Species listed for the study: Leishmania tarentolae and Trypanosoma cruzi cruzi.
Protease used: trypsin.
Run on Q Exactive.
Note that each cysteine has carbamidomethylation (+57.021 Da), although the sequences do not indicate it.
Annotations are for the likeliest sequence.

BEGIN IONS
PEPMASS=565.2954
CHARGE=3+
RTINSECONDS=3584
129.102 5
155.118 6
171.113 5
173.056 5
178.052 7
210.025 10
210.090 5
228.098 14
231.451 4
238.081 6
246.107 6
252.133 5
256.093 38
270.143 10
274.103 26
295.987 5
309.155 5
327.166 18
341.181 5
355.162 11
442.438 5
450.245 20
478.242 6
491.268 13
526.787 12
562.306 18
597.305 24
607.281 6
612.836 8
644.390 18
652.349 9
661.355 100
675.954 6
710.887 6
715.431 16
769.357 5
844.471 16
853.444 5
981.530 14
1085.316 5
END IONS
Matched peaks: y5+ (644.390), y6+ (715.431), y7+ (844.471), y8+ (981.530), y8++ (491.268), y9++ (526.787), y10++ (562.306), y11++ (612.836), y12++ (661.355), y13++ (710.887), b2+ (173.056), b3+ (274.103), y1-H2O+ (129.102), y12-H2O++ (652.349), b3-H2O+ (256.093), b4-H2O+ (355.162), a3+ (246.107), PTA-H2O internal (252.133), PTA internal (270.143), PTAA internal (341.181), PTAAH internal (478.242), PTAAHE internal (607.281)
Assignment: DGTVPTAAHEAPLMRK
ID confidence: 99%
Lower-ranked matches: none
Monoisotopic mass: 1692.8617 Da | Precursor mass error: +1.6 ppm | Explained intensity: 70% | Backbone bonds with an ion: 10 of 15 | Neutral mass: 1692.864 Da